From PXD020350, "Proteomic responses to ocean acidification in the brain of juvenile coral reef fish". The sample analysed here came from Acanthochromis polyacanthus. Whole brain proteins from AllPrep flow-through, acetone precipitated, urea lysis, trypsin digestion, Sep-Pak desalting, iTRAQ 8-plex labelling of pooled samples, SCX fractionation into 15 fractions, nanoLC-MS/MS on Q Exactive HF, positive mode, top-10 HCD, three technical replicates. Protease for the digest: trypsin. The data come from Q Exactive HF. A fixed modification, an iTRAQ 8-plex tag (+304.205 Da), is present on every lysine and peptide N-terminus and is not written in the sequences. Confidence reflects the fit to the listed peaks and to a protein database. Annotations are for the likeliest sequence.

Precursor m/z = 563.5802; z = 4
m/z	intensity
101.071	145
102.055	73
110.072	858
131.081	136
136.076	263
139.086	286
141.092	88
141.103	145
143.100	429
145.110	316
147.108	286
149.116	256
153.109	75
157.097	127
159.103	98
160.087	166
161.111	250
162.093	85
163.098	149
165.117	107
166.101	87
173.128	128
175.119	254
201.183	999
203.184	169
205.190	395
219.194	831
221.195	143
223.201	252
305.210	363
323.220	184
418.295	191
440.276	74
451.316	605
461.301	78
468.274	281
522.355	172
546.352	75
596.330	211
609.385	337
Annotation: immonium Q = 101.071 | immonium Y = 136.076 | whole tag = 305.210 | a1 = 440.276 | y1 = 451.316 | b1 = 468.274 | y2 = 522.355 | b2 = 596.330 | y3 = 609.385
Proposed sequence: YQLDKDASISAK
Confidence: high, 90%
Runners-up: n/a
PTMs: only the fixed ones
Formula: C79[13C]21H167N24[15N]3O30
Precursor error: -3.1 ppm
Cleavages seen: 5 of 11
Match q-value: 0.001
From protein: Non-selective voltage-gated ion channel VDAC2 (A0A3Q1EJC2)
Protein positions: 225-236
Species: Acanthochromis polyacanthus
Measured neutral mass: 2250.292 Da
Residues whose order the peaks leave open: L3-I9